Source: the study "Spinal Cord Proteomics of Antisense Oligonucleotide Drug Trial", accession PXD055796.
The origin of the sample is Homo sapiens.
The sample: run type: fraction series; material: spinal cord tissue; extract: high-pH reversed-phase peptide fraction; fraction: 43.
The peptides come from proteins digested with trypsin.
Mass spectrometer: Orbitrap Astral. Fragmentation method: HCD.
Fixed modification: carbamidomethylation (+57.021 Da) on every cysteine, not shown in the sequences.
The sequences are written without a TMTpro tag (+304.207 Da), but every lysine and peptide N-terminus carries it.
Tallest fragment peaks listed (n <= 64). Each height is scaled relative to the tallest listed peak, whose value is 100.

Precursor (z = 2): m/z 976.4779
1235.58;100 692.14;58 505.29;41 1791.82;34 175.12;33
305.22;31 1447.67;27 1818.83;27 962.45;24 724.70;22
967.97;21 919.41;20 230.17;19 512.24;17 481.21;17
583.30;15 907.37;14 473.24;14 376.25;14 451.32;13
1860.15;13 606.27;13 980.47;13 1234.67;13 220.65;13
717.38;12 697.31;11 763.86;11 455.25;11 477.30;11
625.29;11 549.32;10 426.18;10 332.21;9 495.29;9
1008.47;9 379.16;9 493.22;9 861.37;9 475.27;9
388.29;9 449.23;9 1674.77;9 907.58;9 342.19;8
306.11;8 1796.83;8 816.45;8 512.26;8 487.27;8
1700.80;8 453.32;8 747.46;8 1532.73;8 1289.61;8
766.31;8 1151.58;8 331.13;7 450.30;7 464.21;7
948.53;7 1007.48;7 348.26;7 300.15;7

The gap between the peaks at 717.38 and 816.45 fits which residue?
The match is valine (V): gap 99.07, residue mass 99.07.

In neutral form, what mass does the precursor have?
The calculation (m/z − 1.00728) × 2 returns 1950.941 Da.

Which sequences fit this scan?
AEPDVEACIAVCSAR, probability 0.99

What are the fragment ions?
y(1) 175.12
int VEA 300.15
a(1) 348.26
b(1) 376.25
a(2) 477.30
y(4) 493.22
b(2) 505.29
int PDVEA 512.24
b(4) 717.38
b(5) 816.45
y(8)-NH3 919.41
precursor-NH3^2 967.97
y(9) 1007.48
y(11) 1235.58
b(9) 1289.61
y(13) 1447.67

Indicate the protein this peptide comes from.
Rho guanine nucleotide exchange factor 17 (ARHGEF17, Q96PE2), residues 1535 to 1549.